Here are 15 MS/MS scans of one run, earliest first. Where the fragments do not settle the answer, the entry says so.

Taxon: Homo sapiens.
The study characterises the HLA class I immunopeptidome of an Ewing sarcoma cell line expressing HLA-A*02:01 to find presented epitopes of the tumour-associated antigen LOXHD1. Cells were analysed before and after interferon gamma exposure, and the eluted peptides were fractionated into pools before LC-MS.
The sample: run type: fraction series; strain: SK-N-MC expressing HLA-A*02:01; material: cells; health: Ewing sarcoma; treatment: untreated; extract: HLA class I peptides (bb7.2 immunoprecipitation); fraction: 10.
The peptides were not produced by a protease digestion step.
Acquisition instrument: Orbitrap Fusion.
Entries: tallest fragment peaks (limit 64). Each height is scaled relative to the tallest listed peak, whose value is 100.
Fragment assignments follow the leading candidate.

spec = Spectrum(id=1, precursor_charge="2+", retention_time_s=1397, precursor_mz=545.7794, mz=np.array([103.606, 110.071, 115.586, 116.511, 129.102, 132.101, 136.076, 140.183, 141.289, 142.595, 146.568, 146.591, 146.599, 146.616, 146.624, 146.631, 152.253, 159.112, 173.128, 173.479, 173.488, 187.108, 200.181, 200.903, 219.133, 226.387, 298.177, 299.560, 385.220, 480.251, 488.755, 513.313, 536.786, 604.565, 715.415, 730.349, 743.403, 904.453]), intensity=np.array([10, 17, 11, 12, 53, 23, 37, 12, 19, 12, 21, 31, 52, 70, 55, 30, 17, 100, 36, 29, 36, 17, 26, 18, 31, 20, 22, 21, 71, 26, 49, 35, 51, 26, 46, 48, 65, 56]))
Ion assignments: nothing assigned
Possible peptides: no reliable match
Neutral mass: 1089.544 Da

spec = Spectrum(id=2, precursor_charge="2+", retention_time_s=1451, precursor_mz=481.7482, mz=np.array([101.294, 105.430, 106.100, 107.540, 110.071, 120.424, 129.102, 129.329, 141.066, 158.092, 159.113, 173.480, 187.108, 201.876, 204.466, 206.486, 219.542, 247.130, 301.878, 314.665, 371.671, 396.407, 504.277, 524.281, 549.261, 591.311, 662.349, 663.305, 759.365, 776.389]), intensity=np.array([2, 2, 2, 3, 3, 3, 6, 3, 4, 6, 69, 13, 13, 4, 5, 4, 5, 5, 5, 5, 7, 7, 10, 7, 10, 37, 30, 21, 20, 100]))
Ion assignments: nothing assigned
Possible peptides: not identified
Neutral mass: 961.482 Da

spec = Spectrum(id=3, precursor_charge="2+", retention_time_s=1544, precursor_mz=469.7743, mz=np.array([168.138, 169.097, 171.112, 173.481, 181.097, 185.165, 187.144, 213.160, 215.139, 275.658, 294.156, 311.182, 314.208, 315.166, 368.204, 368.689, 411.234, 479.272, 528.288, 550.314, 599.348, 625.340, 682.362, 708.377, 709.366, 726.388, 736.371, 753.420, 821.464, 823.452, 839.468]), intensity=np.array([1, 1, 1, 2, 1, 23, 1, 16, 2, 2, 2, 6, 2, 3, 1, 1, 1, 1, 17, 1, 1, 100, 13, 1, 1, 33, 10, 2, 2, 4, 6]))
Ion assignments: y7 (625.340); y8 (726.388); a2 (185.165); y6 (528.288); b2 (213.160); internal-PGR (311.182); y9 (839.468); y4 (315.166); b3 (314.208); internal-LT (215.139); y9-H2O (821.464); internal-PGRPA (479.272); y8-NH3 (709.366); y8-H2O (708.377); internal-LT-CO (187.144); internal-PA (169.097); y9-H2O++ (411.234)
Possible peptides:
1. VLTPGRPAAG [0.95]
PTMs: none
Elemental formula: C41H71N13O12
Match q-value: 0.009
From protein: Transforming growth factor beta-1 proprotein (TGFB1, P01137)
Neutral mass: 937.534 Da

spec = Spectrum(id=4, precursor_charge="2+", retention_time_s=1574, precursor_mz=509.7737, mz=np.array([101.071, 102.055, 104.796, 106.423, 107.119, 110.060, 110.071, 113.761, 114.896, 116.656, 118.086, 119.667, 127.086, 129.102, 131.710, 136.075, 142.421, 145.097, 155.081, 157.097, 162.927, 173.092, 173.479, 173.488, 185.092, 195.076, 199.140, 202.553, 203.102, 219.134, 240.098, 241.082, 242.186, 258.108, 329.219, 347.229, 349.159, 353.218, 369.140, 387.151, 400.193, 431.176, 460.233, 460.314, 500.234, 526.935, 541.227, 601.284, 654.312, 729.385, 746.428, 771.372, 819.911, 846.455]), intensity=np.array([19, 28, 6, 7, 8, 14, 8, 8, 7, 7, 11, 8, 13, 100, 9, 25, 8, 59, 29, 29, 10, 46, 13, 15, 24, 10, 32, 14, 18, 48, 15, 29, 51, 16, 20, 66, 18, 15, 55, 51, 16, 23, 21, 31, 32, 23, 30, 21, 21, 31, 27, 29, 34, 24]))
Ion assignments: y3 (347.229); a2 (145.097); internal-EEQ-H2O (369.140); internal-EEQ (387.151); y2 (219.134); b2 (173.092); internal-EEQL (500.234); y4 (460.314); b5-H2O (541.227); b2-H2O (155.081); imm E (102.055); y7 (846.455); b4 (431.176); b6-H2O (654.312); y3-H2O (329.219); imm Q (101.071); y1 (118.086)
Possible peptides:
1. ATEEQLKTV [0.95]
PTMs: none
Elemental formula: C43H75N11O17
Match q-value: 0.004
From protein: Albumin (ALB, P02769)
Neutral mass: 1017.533 Da

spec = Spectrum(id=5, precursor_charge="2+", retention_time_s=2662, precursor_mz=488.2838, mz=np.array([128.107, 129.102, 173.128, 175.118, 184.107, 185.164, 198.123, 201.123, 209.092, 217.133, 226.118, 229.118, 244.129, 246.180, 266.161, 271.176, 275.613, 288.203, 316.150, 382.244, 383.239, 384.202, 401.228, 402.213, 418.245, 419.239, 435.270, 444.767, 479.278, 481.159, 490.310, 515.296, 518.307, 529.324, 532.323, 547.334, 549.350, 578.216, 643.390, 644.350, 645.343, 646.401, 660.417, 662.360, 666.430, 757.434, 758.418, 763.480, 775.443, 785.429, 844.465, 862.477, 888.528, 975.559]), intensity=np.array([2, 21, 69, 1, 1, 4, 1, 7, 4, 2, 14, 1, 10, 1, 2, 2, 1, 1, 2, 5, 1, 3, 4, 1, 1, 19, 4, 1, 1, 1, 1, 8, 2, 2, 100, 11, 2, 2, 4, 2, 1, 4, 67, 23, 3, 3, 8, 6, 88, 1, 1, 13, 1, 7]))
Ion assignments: y4 (532.323); y6 (775.443); a2 (173.128); y5 (660.417); internal-DK (244.129); y6-NH3 (758.418); y4-NH3 (515.296); b2 (201.123); precursor (975.559); y3 (435.270); y5-NH3 (643.390); internal-PFR (401.228); y6-H2O (757.434); internal-KPFR (529.324); b3 (316.150); y2-NH3 (271.176); y3-NH3 (418.245); precursor-H2O++ (479.278); y7++ (444.767); y2 (288.203); internal-ID (229.118); b7 (844.465); y7 (888.528)
Possible peptides:
1. SIDKPFRL [0.99]
PTMs: none
Elemental formula: C45H74N12O12
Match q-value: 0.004
From protein: HBS1-like protein (HBS1L, Q9Y450)
Neutral mass: 974.553 Da

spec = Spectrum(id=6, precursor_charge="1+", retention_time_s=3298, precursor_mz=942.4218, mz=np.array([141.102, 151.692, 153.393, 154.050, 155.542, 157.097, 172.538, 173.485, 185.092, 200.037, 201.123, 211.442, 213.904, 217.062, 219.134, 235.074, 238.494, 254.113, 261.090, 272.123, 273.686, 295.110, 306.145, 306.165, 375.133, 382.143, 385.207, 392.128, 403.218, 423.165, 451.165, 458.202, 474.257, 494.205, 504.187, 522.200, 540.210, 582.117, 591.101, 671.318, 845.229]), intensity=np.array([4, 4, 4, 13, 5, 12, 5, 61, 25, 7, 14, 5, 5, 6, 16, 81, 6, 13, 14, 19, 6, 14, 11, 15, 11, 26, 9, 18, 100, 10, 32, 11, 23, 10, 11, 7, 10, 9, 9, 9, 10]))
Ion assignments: y4 (403.218); b2 (235.074); b4-H2O (451.165); b3 (382.143); internal-PS (185.092); y5 (474.257); internal-PSS (272.123); y2 (219.134); y3 (306.165); y2-H2O (201.123); internal-M[Oxidation]F (295.110); internal-PSS-H2O (254.113); internal-PS-CO (157.097); internal-FSA (306.145); b5 (540.210); y4-H2O (385.207); b5-H2O (522.200)
Possible peptides:
1. SM[Oxidation]FSAPSSI [0.80]
2. SMYSAPSSL [0.20]
Neutral mass: 941.415 Da

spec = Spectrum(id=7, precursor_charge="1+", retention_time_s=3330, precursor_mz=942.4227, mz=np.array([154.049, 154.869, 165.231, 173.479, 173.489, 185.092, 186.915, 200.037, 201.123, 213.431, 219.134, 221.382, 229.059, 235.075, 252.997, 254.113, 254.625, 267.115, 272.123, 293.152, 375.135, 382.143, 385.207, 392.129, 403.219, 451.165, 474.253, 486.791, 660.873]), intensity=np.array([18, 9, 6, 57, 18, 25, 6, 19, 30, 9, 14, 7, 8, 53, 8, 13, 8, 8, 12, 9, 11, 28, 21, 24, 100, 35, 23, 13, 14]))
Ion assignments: y4 (403.219); b2 (235.075); b4-H2O (451.165); y2-H2O (201.123); b3 (382.143); internal-PS (185.092); y5 (474.253); y4-H2O (385.207); y2 (219.134); internal-PSS-H2O (254.113); internal-PSS (272.123)
Possible peptides:
1. SM[Oxidation]FSAPSSI [0.50]
2. SMYSAPSSL [0.45]
Neutral mass: 941.415 Da

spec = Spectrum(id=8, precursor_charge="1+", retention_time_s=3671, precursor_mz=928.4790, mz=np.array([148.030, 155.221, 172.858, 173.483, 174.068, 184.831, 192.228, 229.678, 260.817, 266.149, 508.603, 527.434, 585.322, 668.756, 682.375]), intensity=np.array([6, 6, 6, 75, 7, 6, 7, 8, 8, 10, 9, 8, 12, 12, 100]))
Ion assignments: y7 (682.375); y6 (585.322); internal-PPA (266.149)
Possible peptides:
1. VM[Oxidation]PPALGEV [0.80]
2. none of these [0.20]
Neutral mass: 927.472 Da

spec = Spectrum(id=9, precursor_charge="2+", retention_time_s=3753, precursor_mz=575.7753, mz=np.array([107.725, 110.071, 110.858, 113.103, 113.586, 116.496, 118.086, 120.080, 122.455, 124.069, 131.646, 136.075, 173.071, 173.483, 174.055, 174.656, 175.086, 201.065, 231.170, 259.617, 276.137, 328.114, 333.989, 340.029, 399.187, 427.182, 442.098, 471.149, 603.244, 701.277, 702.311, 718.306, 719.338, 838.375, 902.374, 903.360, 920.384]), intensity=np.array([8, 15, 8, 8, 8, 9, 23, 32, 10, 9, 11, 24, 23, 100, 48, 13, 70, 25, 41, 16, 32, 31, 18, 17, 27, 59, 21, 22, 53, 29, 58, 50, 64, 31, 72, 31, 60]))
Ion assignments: nothing assigned
Possible peptides: no peptide assigned
Neutral mass: 1149.536 Da

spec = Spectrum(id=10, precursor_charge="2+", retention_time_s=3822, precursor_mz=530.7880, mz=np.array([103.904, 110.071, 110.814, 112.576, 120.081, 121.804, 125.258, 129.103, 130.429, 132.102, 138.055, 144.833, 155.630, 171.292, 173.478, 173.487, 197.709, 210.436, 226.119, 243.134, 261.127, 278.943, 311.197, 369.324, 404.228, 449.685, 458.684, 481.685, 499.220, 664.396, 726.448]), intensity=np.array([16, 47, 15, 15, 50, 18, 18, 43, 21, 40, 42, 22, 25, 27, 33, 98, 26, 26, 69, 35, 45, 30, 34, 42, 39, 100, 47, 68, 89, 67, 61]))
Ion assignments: nothing assigned
Possible peptides: unidentified
Neutral mass: 1059.561 Da

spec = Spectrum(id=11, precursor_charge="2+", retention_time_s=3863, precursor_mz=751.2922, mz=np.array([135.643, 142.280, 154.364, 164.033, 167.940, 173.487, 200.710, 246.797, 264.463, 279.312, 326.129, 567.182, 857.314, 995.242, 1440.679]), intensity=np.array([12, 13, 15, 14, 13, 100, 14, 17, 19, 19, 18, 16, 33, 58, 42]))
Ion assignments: nothing assigned
Possible peptides: none found
Neutral mass: 1500.570 Da

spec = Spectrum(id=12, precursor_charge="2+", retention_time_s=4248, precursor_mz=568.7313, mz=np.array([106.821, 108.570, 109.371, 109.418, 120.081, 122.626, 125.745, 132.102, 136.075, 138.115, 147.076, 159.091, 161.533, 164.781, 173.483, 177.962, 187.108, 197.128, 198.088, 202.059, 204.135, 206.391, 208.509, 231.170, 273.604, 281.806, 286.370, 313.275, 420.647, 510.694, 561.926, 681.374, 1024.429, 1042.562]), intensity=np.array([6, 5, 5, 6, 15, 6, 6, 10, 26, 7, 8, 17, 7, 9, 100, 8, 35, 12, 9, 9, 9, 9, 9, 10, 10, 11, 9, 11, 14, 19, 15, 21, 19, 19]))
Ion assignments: nothing assigned
Possible peptides: none found
Neutral mass: 1135.448 Da

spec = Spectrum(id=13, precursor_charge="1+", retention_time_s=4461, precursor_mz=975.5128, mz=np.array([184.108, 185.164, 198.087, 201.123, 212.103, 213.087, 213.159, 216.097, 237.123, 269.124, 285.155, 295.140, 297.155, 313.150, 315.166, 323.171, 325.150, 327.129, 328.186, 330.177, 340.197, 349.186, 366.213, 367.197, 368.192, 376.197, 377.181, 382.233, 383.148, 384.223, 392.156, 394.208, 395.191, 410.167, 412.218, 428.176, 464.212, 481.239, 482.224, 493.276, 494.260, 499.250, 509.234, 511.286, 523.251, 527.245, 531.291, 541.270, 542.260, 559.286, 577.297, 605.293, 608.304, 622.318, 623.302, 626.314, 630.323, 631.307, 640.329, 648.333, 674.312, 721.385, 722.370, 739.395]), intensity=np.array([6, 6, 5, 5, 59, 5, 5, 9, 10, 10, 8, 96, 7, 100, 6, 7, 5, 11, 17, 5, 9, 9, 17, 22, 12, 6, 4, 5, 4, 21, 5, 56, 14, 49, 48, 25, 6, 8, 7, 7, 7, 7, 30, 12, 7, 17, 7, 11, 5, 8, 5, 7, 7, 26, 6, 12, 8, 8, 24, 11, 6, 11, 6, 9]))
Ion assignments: b6-H2O (622.318); b6 (640.329); b3 (328.186); b7-H2O (721.385); y6 (648.333); y2 (237.123); b7 (739.395); y6-NH3 (631.307); y6-H2O (630.323); b6-NH3 (623.302); b7-NH3 (722.370); a2 (185.164); b2 (213.159)
Possible peptides:
1. VLDPNTVFA [0.90]
PTMs: none
Elemental formula: C45H70N10O14
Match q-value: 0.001
From protein: Alpha-1-antiproteinase (SERPINA1, P34955)
Neutral mass: 974.506 Da

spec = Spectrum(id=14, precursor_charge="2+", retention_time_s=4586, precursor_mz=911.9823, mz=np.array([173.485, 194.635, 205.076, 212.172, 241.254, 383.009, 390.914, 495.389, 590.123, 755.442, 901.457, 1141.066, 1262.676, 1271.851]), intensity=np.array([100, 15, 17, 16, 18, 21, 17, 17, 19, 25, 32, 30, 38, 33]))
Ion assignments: nothing assigned
Possible peptides: unidentified
Neutral mass: 1821.950 Da

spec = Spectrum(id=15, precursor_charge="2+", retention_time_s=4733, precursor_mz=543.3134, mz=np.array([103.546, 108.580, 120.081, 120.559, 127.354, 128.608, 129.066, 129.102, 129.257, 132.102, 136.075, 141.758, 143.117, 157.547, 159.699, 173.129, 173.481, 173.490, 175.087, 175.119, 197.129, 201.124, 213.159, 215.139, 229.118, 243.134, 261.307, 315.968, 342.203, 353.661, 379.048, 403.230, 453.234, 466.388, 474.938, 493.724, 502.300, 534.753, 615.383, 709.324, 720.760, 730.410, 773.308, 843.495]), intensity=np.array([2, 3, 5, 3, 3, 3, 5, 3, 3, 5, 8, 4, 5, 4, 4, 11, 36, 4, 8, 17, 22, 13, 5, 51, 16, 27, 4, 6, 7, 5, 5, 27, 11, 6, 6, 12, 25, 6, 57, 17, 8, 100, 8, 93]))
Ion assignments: y6 (730.410); y7 (843.495); y5 (615.383); a2 (215.139); b2 (243.134); y3 (403.230); y4 (502.300); y1 (175.119); internal-ID (229.118); internal-ID-CO (201.124); b4-H2O (453.234); internal-IID (342.203); internal-LV (213.159)
Possible peptides:
1. EIIDLVLDR [0.98]
PTMs: none
Elemental formula: C48H84N12O16
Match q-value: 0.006
Neutral mass: 1084.612 Da